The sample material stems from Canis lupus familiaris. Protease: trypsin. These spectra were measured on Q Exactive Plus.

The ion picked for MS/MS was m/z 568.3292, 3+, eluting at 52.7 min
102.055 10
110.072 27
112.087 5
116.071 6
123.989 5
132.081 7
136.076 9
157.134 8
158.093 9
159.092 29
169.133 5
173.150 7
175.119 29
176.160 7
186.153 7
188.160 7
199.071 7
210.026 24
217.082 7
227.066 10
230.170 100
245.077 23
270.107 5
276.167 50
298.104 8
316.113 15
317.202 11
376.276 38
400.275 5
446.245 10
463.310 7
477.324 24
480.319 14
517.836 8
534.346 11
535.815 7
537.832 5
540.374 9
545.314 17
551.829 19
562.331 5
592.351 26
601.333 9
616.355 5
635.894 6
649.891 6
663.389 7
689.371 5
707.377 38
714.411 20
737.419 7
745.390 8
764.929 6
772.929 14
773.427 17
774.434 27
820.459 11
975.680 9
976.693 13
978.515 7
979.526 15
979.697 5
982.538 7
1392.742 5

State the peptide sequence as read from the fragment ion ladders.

The precursor m/z of 568.3292 at charge 3+ translates to a neutral mass of 1701.966 Da.

y ladder as read from the C-terminus, with water plus a proton (19.018) as the base:
y1 175.119: +156.101 = R
y2 276.167: +101.048 = T
y? 601.333: +325.166 = a gap, left open
From the last y ion up to MH+: 1101.64 = a gap, left open

From the N-terminus, the b series, with one proton (1.007) as its origin:
b1 317.202: +316.195 = S with the terminal +229.16
b2 446.245: +129.043 = E
b3 545.314: +99.069 = V
b4 616.355: +71.041 = A
b5 745.390: +129.035 = E

b 745.390 plus y 601.333 differs from the neutral mass plus two protons by 357.26 = K(+229.16)

The steps fix [+229.1629]-SEVAEK[+229.1629]<325.166>TR, where a mass stands for residues that they leave open.

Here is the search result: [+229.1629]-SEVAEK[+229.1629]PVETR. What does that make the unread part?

Gap 325.166 -> PVE (325.164)
Calculated mass 1701.967 Da; observed 1701.966 Da.

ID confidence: 99%
Assigned peaks: 175.119 [y1]; 276.167 [y2]; 601.333 [y5]; 317.202 [b1]; 446.245 [b2]; 545.314 [b3]; 616.355 [b4]; 745.390 [b5]; 551.829 [b6^2]; 649.891 [b8^2]; 714.411 [b9^2]; 764.929 [b10^2]; 158.093 [y1-NH3]; 562.331 [precursor-H2O^3]; 102.055 [immonium E]; 112.087 [immonium R-NH3]; 230.170 [whole tag]